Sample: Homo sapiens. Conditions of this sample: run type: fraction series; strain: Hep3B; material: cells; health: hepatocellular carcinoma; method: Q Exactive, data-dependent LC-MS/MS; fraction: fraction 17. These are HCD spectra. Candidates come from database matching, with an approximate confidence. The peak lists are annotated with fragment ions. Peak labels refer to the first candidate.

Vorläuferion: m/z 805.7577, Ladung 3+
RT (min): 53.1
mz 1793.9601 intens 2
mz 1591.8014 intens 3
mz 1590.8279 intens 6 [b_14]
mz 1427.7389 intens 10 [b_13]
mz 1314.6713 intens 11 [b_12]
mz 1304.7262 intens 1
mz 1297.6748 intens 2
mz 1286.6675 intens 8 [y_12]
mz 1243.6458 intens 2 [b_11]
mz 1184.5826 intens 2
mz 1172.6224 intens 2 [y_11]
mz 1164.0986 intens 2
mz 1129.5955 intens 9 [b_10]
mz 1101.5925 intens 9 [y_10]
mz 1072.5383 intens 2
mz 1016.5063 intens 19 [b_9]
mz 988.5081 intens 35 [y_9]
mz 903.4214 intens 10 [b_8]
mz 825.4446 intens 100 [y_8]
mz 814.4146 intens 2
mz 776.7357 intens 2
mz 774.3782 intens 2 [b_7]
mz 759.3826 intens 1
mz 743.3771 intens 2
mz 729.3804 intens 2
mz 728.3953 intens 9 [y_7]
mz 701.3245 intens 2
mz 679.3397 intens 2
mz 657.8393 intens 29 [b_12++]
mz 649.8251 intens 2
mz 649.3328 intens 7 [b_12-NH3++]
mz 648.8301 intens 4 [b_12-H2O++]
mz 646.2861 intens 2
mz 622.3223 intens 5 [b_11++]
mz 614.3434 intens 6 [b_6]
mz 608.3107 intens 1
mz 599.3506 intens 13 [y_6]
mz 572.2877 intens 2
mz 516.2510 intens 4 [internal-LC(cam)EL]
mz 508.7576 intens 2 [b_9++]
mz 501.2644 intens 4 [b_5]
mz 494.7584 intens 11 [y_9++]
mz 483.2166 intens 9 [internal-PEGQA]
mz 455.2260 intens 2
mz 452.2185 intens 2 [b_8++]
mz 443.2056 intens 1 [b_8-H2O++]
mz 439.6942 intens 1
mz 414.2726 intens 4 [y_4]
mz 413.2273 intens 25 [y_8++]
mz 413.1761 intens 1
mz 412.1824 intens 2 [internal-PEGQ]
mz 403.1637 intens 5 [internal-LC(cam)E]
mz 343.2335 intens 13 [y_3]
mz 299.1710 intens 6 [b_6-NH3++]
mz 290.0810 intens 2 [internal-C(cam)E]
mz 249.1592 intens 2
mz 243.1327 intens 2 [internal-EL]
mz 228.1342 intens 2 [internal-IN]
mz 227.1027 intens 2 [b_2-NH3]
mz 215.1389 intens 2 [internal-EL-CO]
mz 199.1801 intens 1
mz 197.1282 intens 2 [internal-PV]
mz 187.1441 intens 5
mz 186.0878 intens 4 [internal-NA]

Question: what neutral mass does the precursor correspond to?
By the relation M = (m/z − 1.00728) × 3, M is 2414.251 Da.

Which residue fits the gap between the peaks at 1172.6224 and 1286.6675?
The separation is 114.0451, consistent with asparagine (N) at residue mass 114.0429.

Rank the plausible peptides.
KDGTVLC(cam)ELINALYPEGQAPVK
Estimated confidence: 0.99
Competing matches: none close

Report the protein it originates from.
Transgelin-2 (TAGLN2, P37802), residues 57 to 78.

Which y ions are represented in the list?
y3, y4, y6, y7, y8, y9, y10, y11 and y12.

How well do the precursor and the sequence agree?
The m/z calculates to 805.7578, so the error is -0.1 ppm.